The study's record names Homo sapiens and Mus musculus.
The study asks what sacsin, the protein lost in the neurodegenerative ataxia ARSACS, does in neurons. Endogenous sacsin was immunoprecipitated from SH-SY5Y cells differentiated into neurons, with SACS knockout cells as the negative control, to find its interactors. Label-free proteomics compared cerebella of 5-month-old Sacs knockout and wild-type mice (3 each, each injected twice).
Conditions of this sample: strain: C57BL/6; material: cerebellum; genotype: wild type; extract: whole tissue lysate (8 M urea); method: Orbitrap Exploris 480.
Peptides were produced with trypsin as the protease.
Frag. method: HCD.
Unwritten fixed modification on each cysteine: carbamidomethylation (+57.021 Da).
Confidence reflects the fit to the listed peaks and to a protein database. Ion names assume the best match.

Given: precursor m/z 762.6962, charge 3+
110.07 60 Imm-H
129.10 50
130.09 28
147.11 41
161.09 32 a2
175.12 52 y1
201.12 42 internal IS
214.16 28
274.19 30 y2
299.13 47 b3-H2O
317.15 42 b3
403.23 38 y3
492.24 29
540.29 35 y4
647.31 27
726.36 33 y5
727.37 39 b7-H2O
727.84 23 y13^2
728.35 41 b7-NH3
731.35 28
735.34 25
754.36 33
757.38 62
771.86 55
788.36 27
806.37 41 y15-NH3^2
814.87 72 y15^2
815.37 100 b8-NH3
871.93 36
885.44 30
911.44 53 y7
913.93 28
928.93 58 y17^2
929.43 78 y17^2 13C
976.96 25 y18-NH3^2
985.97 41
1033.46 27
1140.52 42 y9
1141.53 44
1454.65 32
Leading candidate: TSQIDISSGSGLNDGQWHEVR
Est. probability: 99%
Other candidates: -
Chemical formula: C95H148N30O36
Mass error: -0.2 ppm
Precursor neutral mass: 2285.067 Da
Stretches of unproven order: T1-Q3, D5-I6, G9-L12, N13-D14, G15-Q16